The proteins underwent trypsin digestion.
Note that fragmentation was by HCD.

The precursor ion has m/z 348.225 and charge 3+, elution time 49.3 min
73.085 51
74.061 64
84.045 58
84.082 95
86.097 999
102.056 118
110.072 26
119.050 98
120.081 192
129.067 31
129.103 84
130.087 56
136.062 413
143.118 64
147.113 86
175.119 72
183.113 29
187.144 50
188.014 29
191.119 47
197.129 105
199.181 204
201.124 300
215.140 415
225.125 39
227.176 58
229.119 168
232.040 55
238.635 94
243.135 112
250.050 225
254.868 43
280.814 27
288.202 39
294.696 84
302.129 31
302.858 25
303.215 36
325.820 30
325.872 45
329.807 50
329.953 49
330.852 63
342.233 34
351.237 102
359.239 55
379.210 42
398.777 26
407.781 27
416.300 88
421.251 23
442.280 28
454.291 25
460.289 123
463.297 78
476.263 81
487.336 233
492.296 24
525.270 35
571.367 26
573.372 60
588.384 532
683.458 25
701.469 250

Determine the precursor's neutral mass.
1041.653 Da, which is the difference m/z − 1.00728 multiplied by 3.

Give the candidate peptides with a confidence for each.
1. VEILTALRK (confidence 0.98)

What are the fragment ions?
74.061: y1++, 84.045: imm E-H2O, 84.082: imm K-NH3, 86.097: imm L/I, 102.056: imm E, 129.103: y1-H2O, 130.087: y1-NH3, 147.113: y1, 187.144: int. LT-CO, 197.129: int. LT-H2O, 199.181: int. IL-CO, 201.124: a2, 215.140: int. LT, 225.125: int. EI-H2O, 227.176: int. IL, 229.119: b2, 243.135: int. EI, 294.696: y5++, 303.215: y2, 342.233: y6-H2O++, 351.237: y6++, 398.777: y7-H2O++, 407.781: y7++, 416.300: y3, 442.280: int. TALR, 463.297: y8-H2O++, 487.336: y4, 588.384: y5, 683.458: y6-H2O, 701.469: y6